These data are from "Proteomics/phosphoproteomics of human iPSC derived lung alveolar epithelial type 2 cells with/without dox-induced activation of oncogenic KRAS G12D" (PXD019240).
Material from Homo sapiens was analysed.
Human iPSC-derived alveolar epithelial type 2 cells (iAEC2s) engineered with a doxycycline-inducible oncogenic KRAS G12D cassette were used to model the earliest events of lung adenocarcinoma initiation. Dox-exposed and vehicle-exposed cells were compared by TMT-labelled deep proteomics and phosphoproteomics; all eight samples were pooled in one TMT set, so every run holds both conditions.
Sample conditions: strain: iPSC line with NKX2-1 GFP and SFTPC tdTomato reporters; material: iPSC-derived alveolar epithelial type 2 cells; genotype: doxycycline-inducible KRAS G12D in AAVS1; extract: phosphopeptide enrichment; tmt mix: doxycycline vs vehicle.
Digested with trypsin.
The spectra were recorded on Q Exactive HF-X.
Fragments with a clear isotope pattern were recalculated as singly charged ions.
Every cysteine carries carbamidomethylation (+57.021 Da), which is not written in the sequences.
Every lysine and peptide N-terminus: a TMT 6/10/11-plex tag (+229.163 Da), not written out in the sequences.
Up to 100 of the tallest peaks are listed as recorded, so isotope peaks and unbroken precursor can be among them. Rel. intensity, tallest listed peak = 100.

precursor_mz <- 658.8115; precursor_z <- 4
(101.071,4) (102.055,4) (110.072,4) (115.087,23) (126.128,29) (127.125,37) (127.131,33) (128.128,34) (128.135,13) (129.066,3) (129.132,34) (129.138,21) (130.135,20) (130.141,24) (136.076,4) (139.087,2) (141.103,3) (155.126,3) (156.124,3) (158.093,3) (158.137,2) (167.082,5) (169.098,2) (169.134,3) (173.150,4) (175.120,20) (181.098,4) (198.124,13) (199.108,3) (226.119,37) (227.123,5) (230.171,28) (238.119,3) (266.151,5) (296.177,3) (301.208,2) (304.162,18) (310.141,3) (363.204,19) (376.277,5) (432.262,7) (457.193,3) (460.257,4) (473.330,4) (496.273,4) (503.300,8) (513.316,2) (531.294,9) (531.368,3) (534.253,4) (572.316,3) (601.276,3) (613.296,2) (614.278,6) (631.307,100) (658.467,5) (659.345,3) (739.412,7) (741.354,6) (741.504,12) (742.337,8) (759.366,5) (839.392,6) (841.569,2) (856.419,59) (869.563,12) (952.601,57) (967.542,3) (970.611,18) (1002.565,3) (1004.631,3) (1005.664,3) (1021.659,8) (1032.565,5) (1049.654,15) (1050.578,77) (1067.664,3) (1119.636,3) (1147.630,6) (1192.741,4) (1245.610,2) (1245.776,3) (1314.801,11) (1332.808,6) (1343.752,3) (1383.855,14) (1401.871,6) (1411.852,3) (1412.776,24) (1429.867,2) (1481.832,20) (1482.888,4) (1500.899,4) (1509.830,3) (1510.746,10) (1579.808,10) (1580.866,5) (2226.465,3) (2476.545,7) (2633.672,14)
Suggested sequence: AKT(+79.97)QT(+79.97)PPVS(+79.97)PAPQPTEER
Confidence in the match: near certain, 98%
Elemental formula: C99[13C]8H179N26[15N]2O42P3
Calculated monoisotopic mass: 2631.2154 Da
Matched intensity: 64%
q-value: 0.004
Protein: Src substrate cortactin (CTTN, Q14247)
Location: 397-414
Species: Homo sapiens
Precursor neutral mass: 2631.217 Da
Order taken from the database: K2-Q4, T5-P6, P7-A11, T15-E16
Matched peaks: 175.120 (y(1)), 304.162 (y(2)), 534.253 (y(4)), 631.307 (y(5)), 759.366 (y(6)), 856.419 (y(7)), 301.208 (b(1)), 967.542 (b(4)), 1245.610 (b(6)), 158.093 (y(1)-NH3), 613.296 (y(5)-H2O), 614.278 (y(5)-NH3), 741.354 (y(6)-H2O), 742.337 (y(6)-NH3), 839.392 (y(7)-NH3), 741.504 (b(3)-H3PO4), 869.563 (b(4)-H3PO4), 1050.578 (b(5)-H3PO4), 1147.630 (b(6)-H3PO4), 1343.752 (b(8)-H3PO4), 1510.746 (b(9)-H3PO4), 141.103 (int. PA-CO), 169.098 (int. PA), 181.098 (int. PT-H2O), 198.124 (int. PQ-CO), 199.108 (int. PT), 226.119 (int. PQ), 266.151 (int. PAP), 457.193 (int. PTEE), 101.071 (Imm-Q), 102.055 (Imm-E), 230.171 (whole tag), 126.128 (reporter), 127.125 (reporter), 127.131 (reporter), 128.128 (reporter), 128.135 (reporter), 129.132 (reporter), 129.138 (reporter), 130.135 (reporter), 130.141 (reporter), 227.123 (int. PQ 13C)